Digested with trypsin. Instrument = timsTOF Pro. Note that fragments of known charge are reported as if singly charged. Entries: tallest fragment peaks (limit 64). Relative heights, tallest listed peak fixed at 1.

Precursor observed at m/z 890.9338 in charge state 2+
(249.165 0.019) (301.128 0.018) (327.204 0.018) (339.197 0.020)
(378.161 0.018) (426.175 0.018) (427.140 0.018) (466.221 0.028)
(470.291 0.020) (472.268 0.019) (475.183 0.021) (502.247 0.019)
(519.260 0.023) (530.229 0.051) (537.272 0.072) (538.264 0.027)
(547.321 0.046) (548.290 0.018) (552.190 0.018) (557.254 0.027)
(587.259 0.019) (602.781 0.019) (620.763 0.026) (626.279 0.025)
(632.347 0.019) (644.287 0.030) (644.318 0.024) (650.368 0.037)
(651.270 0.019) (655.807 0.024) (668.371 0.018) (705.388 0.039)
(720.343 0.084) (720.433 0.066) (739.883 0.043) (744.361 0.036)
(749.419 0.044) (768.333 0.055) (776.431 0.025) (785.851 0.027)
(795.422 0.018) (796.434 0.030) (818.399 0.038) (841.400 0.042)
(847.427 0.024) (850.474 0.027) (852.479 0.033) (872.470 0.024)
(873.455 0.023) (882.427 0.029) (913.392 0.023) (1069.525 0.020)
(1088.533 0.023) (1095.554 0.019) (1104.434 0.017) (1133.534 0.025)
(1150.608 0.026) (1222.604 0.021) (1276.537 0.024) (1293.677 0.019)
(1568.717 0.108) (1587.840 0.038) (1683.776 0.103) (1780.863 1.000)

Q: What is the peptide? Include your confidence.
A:
#1 VIEEC(cam)HYTVLGDAFK, almost certain

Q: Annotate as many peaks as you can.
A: 1780.86 precursor; 1568.72 y13; 720.34 y12++; 537.27 y5; 768.33 b6; 749.42 y7; 841.40 y14++; 650.37 y6; 744.36 b13++; 882.43 precursor-NH3++; 557.25 b9-H2O++; 850.47 y8; 1150.61 y10; 655.81 y11++; 913.39 b7-H2O; 519.26 y5-H2O; 632.35 y6-H2O; 427.14 int(EC(cam)H)

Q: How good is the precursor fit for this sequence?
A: The calculated m/z equals 890.9324; accordingly, the error equals +1.6 ppm.

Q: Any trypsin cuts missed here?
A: No missed sites.

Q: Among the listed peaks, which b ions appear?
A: b6 and b13.